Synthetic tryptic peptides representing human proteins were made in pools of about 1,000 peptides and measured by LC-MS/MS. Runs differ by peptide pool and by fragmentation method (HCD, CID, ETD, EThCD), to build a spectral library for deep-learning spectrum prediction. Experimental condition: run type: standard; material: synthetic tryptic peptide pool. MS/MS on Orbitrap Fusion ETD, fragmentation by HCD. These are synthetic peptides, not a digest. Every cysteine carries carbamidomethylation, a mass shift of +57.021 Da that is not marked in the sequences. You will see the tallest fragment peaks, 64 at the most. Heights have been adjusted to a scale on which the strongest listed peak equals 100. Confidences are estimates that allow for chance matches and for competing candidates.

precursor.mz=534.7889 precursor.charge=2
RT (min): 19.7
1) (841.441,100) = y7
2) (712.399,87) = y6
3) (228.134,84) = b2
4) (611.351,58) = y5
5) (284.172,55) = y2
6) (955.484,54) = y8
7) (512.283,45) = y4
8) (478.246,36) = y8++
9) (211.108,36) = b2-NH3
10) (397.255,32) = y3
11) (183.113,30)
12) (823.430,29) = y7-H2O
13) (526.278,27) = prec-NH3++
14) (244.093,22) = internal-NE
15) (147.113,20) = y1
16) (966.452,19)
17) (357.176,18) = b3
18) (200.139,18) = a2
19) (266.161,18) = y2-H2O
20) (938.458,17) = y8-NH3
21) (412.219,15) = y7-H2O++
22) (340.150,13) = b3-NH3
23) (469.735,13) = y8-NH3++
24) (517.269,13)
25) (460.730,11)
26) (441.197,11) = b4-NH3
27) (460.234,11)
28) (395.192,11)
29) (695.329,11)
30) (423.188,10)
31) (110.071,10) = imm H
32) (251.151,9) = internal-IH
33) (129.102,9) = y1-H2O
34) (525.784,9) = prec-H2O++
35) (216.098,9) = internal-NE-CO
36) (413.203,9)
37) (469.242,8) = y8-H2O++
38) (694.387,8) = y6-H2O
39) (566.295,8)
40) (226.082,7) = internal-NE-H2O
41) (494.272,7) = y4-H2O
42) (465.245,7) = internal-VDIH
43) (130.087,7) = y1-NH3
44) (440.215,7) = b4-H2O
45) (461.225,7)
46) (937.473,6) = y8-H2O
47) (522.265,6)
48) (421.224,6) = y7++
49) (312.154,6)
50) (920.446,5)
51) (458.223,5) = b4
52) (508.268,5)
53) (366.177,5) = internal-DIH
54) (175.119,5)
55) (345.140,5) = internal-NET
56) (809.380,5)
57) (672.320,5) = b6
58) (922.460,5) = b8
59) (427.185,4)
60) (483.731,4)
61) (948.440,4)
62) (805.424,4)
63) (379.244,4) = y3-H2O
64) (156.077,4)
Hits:
1. LNETVDIHK (confidence 0.99)
Mods: none | Elemental formula: C46H77N13O16 | Calculated monoisotopic mass: 1067.5611 Da | Precursor error: +2.0 ppm | Share of listed intensity explained: 83% | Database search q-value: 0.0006